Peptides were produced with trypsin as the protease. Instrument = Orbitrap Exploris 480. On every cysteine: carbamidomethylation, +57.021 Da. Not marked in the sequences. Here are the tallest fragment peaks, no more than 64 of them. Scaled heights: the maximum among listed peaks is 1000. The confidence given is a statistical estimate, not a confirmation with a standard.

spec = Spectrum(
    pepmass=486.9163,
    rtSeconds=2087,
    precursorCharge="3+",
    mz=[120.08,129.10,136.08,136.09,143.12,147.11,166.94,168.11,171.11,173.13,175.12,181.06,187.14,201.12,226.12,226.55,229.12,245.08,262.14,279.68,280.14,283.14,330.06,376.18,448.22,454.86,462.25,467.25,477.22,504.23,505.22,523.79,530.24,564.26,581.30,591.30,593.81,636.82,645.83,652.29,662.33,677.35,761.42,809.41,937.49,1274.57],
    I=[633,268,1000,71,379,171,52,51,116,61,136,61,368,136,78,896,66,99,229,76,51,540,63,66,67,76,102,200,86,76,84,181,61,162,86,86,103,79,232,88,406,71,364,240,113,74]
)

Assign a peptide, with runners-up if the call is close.
QNAAHFLLSTNDK - 0.99

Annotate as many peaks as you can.
120.08 (F immonium); 129.10 (y1-H2O); 147.11 (y1); 262.14 (y2); 280.14 (internal-AAH); 376.18 (y3); 477.22 (y4); 504.23 (b5-H2O); 505.22 (b5-NH3); 564.26 (y5); 652.29 (b6-NH3); 677.35 (y6); 937.49 (y8)

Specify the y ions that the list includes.
y1, y2, y3, y4, y5, y6 and y8.

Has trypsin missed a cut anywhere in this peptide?
It has none.

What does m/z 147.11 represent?
m/z 147.11 is labelled y1, which refers to the last residue (K), charge 1+.

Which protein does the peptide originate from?
Protein phosphatase PP2A regulatory subunit B (DAEQUDRAFT_763469, A0A165SH70, Daedalea quercina), residues 101 to 113 (not unique: other genes encoding it, 1).